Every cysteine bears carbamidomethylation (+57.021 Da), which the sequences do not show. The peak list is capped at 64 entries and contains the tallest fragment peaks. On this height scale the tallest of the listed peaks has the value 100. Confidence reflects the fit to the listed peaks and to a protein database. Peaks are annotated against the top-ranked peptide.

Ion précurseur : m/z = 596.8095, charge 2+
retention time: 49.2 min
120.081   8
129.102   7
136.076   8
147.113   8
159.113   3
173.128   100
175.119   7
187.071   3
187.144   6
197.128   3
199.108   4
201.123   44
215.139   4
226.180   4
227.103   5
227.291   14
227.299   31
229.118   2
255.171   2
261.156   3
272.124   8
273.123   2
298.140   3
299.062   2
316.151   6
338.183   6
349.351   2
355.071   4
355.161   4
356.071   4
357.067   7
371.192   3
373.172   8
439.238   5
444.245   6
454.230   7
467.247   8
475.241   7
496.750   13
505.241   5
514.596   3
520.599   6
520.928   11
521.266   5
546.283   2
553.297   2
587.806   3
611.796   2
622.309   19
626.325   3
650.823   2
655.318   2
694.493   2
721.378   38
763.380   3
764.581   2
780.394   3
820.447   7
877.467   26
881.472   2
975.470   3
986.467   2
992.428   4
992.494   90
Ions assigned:
- y1 +R, 175.119
- y2 +Y, 338.183
- y3 +H, 475.241
- y4 +F, 622.309
- y5 +V, 721.378
- y6 +V, 820.447
- y7 +G, 877.467
- y7^2, 439.238
- y8 +D, 992.494
- y8^2, 496.750
- y9^2 +V, 546.283
- b2 +TV, 201.123
- b3 +D, 316.151
- b4 +G, 373.172
- y8-NH3, 975.470
- b3-H2O, 298.140
- b4-H2O, 355.161
- b5-H2O, 454.230
- b6-H2O, 553.297
- a2, 173.128
- p-H2O^2, 587.806
- int(VDG), 272.124
- int(VDGV), 371.192
- immonium F, 120.081
- immonium Y, 136.076
Peptide call: TVDGVVFHYR
Chance of being right: 99%
Molecular formula: C55H81N15O15
Theoretical neutral mass: 1191.6037 Da
Bond coverage: 9 of 9
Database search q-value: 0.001
From protein: Versican core protein (VCAN, P13611)
Taxon: Homo sapiens
Measured neutral mass: 1191.604 Da
Residues the ladder does not order: none

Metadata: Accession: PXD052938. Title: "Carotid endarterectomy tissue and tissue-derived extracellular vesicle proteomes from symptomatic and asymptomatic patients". Sampled organism(s): Homo sapiens. Digested with trypsin. Fragmentation by HCD; spectra measured on Orbitrap Exploris 480.